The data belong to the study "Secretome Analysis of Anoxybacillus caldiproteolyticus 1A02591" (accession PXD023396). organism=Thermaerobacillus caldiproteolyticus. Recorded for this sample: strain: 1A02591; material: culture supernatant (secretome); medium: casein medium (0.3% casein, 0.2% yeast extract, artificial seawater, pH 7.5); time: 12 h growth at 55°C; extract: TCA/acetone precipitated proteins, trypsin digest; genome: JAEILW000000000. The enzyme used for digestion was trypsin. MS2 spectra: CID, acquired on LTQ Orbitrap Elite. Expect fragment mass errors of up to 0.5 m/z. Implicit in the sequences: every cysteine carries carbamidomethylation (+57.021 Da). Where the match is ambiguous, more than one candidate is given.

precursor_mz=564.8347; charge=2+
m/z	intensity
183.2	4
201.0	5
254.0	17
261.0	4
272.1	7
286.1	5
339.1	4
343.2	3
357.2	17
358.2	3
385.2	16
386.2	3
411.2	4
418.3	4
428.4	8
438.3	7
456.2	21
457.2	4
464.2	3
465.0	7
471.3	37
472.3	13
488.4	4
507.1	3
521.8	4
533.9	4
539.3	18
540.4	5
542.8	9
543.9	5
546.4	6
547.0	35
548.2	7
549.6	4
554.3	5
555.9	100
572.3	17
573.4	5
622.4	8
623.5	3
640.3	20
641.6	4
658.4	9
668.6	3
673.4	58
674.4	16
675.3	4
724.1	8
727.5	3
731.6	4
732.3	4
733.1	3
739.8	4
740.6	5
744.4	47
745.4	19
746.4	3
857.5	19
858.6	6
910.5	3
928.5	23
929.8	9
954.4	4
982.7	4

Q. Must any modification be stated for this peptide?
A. None to report.

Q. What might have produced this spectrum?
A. VTALATTPINK
Certainty: secure, 99%

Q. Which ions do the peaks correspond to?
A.
- y2, 261.0
- y4, 471.3
- y5, 572.3
- y6, 673.4
- y7, 744.4
- y8, 857.5
- y9, 928.5
- b2, 201.0
- b3, 272.1
- b4, 385.2
- b5, 456.2
- b7, 658.4
- b10, 982.7
- y5-H2O, 554.3
- y9-H2O, 910.5
- b2-H2O, 183.2
- b3-H2O, 254.0
- b5-H2O, 438.3
- b6-H2O, 539.3
- b7-H2O, 640.3
- y3-NH3 or a4, 357.2
- precursor-H2O++, 555.9
- b4 isotope, 386.2
- b5 isotope, 457.2
- y4 isotope, 472.3
- b6-H2O isotope, 540.4
- y5 isotope, 573.4
- y6 isotope, 674.4
- y7 isotope, 745.4
- y8 isotope, 858.6

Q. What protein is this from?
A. 4-hydroxythreonine-4-phosphate dehydrogenase (HNR31_002815, A0A7V9Z8J0), residues 119 to 129.